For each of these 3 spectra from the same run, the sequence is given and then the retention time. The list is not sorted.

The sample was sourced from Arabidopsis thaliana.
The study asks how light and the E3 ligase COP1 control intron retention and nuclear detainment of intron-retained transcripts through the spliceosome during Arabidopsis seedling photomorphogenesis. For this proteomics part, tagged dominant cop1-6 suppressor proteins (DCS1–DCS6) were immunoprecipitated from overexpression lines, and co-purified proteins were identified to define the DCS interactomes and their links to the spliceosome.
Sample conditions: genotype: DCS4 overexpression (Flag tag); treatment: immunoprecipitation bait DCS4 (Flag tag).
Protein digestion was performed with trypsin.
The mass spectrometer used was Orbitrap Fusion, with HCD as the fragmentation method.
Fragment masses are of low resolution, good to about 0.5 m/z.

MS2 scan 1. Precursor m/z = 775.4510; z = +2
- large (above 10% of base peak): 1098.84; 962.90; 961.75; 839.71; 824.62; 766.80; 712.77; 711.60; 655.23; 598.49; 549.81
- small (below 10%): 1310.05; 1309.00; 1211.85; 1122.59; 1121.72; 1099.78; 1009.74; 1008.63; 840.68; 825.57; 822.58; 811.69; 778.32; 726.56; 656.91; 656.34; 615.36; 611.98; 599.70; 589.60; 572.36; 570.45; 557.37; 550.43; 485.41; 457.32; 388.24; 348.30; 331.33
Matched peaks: 331.33 y(3) +GVR, 557.37 y(5) +PE, 711.60 y(7) +PG, 824.62 y(8) +I, 961.75 y(9) +H, 1098.84 y(10) +H, 549.81 y(10)++, 1211.85 y(11) +I, 1309.00 y(12) +P, 655.23 y(12)++, 589.60 b(5), 726.56 b(6) +H, 839.71 b(7) +I, 811.69 a(7), 766.80 prec-H2O++, 712.77 y(7) isotope, 825.57 y(8) isotope, 840.68 b(7) isotope, 962.90 y(9) isotope, 1099.78 y(10) isotope, 1310.05 y(12) isotope
Best hit: KLPIHHIPGPEGVR
Match probability: 0.99
RT (min): 32.0

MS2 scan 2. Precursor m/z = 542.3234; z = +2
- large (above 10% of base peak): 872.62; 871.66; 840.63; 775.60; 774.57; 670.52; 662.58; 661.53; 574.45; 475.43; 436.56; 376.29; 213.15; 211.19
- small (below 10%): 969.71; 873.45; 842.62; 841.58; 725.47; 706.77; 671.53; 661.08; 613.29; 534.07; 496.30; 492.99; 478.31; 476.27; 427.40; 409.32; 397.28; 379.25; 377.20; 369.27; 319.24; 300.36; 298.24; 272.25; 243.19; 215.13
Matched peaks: 319.24 y(3) +GDK, 376.29 y(4) +G, 475.43 y(5) +V, 574.45 y(6) +V, 661.53 y(7) +S, 774.57 y(8) +I, 871.66 y(9) +P, 436.56 y(9)++, 492.99 y(10)++ +L, 213.15 b(2) +VL, 427.40 y(9)-H2O++, 377.20 y(4) isotope, 476.27 y(5) isotope, 662.58 y(7) isotope, 775.60 y(8) isotope, 872.62 y(9) isotope
Best hit: VLPISVVGGDK
Match probability: 0.99
RT (min): 48.0

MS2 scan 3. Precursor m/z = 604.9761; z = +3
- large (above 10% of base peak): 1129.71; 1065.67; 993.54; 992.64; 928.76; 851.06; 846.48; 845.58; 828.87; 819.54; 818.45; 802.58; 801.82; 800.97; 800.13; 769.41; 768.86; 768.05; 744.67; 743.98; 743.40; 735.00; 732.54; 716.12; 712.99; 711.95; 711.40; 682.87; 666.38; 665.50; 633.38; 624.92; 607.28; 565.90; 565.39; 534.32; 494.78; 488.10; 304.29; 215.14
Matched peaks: 304.29 y(2) +ER, 732.54 y(6), 845.58 y(7) +L, 992.64 y(8) +M[Oxidation], 1129.71 y(9) +H, 565.39 y(9)++, 665.50 y(11)++ +EA, 743.40 y(13)++ +GV, 800.13 y(14)++ +I, 215.14 b(2) +IT, 666.38 b(7)-H2O, 846.48 y(7) isotope
Best hit: ITIGVEAHM[Oxidation]LEDALER
Match probability: 0.99
RT (min): 57.8